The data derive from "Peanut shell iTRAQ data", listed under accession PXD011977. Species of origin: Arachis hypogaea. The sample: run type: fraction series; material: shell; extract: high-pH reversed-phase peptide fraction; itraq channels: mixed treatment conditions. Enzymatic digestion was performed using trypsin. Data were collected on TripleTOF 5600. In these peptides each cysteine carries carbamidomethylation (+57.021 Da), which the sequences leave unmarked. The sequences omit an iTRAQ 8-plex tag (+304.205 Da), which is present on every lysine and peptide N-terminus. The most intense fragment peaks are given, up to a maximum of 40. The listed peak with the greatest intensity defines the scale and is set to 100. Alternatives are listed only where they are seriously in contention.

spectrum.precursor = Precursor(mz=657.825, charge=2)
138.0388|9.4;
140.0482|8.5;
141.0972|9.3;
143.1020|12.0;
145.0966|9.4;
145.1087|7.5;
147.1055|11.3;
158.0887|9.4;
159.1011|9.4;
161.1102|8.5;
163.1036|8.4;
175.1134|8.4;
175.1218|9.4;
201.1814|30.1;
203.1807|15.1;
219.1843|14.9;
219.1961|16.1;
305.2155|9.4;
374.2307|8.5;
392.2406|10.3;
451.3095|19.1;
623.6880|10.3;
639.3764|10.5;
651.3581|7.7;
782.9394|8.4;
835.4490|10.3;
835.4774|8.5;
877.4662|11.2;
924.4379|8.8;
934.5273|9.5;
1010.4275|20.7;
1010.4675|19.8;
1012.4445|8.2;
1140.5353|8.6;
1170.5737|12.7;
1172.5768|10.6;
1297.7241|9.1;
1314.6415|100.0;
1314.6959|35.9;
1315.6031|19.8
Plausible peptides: {"SMQSMVGDR": "90%"}
Modifications: only the fixed ones | Bonds covered: 2 of 8 | Observed mass: 1313.635 Da | Residues whose order the peaks leave open: M2-D8
Fragment ions:
138.0388|9.4 = n/a;
140.0482|8.5 = n/a;
141.0972|9.3 = n/a;
143.1020|12.0 = n/a;
145.0966|9.4 = n/a;
145.1087|7.5 = n/a;
147.1055|11.3 = n/a;
158.0887|9.4 = n/a;
159.1011|9.4 = n/a;
161.1102|8.5 = n/a;
163.1036|8.4 = n/a;
175.1134|8.4 = n/a;
175.1218|9.4 = y1;
201.1814|30.1 = n/a;
203.1807|15.1 = n/a;
219.1843|14.9 = n/a;
219.1961|16.1 = n/a;
305.2155|9.4 = n/a;
374.2307|8.5 = n/a;
392.2406|10.3 = b1;
451.3095|19.1 = n/a;
623.6880|10.3 = n/a;
639.3764|10.5 = n/a;
651.3581|7.7 = n/a;
782.9394|8.4 = n/a;
835.4490|10.3 = n/a;
835.4774|8.5 = n/a;
877.4662|11.2 = n/a;
924.4379|8.8 = n/a;
934.5273|9.5 = n/a;
1010.4275|20.7 = n/a;
1010.4675|19.8 = n/a;
1012.4445|8.2 = n/a;
1140.5353|8.6 = b8;
1170.5737|12.7 = n/a;
1172.5768|10.6 = n/a;
1297.7241|9.1 = n/a;
1314.6415|100.0 = p;
1314.6959|35.9 = n/a;
1315.6031|19.8 = n/a